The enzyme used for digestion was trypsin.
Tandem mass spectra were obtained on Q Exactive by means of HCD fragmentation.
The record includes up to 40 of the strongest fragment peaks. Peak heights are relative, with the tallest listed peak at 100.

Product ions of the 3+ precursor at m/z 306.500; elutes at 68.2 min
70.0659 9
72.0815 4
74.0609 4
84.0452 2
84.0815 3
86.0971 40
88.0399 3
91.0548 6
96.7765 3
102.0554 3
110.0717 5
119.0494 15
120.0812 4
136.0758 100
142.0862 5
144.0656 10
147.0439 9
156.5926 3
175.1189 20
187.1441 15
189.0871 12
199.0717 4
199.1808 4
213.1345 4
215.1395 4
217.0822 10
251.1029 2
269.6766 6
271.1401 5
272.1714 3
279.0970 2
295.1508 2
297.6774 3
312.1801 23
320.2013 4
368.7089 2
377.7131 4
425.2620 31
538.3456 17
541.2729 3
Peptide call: YDTLIHR
Certainty: 99%
Chemical formula: C41H64N12O12; Calculated mass: 916.4767 Da; Share of listed intensity explained: 78%; Neutral mass: 916.478 Da
Assignments:
70.0659 9 n/a
72.0815 4 n/a
74.0609 4 imm(T)
84.0452 2 n/a
84.0815 3 n/a
86.0971 40 imm(L/I)
88.0399 3 imm(D)
91.0548 6 n/a
96.7765 3 n/a
102.0554 3 n/a
110.0717 5 imm(H)
119.0494 15 n/a
120.0812 4 n/a
136.0758 100 imm(Y)
142.0862 5 n/a
144.0656 10 n/a
147.0439 9 n/a
156.5926 3 y2(2+)
175.1189 20 y1
187.1441 15 int TL-28
189.0871 12 int DT-28
199.0717 4 int DT-18
199.1808 4 n/a
213.1345 4 y3(2+)
215.1395 4 int TL
217.0822 10 int DT
251.1029 2 a2
269.6766 6 y4(2+)
271.1401 5 n/a
272.1714 3 n/a
279.0970 2 b2
295.1508 2 y2-17
297.6774 3 n/a
312.1801 23 y2
320.2013 4 y5(2+)
368.7089 2 y6-18(2+)
377.7131 4 y6(2+)
425.2620 31 y3
538.3456 17 y4
541.2729 3 n/a